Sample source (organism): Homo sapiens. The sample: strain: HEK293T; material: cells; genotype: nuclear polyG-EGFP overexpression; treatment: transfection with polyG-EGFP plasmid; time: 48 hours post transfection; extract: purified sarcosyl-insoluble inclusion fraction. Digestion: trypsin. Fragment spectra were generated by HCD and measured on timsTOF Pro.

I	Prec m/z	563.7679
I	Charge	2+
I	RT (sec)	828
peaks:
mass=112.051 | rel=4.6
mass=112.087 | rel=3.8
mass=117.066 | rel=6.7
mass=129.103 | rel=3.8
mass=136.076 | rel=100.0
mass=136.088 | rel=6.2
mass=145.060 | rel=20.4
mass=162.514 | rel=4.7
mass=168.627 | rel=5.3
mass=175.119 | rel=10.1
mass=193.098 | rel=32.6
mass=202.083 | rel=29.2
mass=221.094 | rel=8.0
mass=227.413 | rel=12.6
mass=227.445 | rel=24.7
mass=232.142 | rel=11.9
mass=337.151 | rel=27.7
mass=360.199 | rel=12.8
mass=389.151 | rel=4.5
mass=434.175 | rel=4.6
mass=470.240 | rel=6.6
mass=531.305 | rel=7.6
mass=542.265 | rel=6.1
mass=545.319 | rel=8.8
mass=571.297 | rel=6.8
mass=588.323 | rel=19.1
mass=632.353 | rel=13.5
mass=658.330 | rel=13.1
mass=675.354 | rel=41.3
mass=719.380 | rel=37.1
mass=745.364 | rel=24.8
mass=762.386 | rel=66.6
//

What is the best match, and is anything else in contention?
SGGYSSGK(+43.01)QGR
How sure: very likely

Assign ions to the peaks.
| m/z | ion |
|---|---|
| 175.119 | y1 |
| 232.142 | y2 |
| 360.199 | y3 |
| 531.305 | y4 |
| 588.323 | y5 |
| 675.354 | y6 |
| 762.386 | y7 |
| 145.060 | b2 |
| 202.083 | b3 |
| 571.297 | y5-NH3 |
| 658.330 | y6-NH3 |
| 745.364 | y7-NH3 |
| 117.066 | a2 |
| 193.098 | internal-GY-CO |
| 221.094 | internal-GY |
| 112.087 | R-NH3 immonium |
| 136.076 | Y immonium |

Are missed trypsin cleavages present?
No missed cleavages.

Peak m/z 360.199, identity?
The ion at m/z 360.199 is y3, corresponding to the last 3 residues (QGR), charge 1+.